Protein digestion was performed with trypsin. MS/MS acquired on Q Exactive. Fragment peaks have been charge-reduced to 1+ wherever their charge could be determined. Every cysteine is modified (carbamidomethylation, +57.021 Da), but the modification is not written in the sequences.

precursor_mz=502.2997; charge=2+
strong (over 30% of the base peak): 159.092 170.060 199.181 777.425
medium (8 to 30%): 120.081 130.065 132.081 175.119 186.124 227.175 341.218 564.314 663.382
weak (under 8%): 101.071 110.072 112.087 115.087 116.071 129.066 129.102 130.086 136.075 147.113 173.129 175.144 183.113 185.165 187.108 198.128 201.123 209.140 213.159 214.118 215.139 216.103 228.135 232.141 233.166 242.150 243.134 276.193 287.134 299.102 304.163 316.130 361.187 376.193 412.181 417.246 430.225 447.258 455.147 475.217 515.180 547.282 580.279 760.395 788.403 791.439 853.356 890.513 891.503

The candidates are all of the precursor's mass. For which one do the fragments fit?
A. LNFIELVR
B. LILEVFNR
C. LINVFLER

(C)
The b and y ion matches total 3 for A, 4 for B and 9 for C.

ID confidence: 99%
Fragment ions: 112.087 = imm(R-NH3); 120.081 = imm(F); 175.119 = y1+; 186.124 = int(NV-CO); 199.181 = a2+; 214.118 = int(NV); 215.139 = int(LE-CO); 227.175 = b2+; 228.135 = int(IN); 243.134 = int(LE); 287.134 = y2-NH3+; 304.163 = y2+; 341.218 = b3+; 361.187 = int(NVF); 417.246 = y3+; 547.282 = y4-NH3+; 564.314 = y4+; 663.382 = y5+; 760.395 = y6-NH3+; 777.425 = y6+; 890.513 = y7+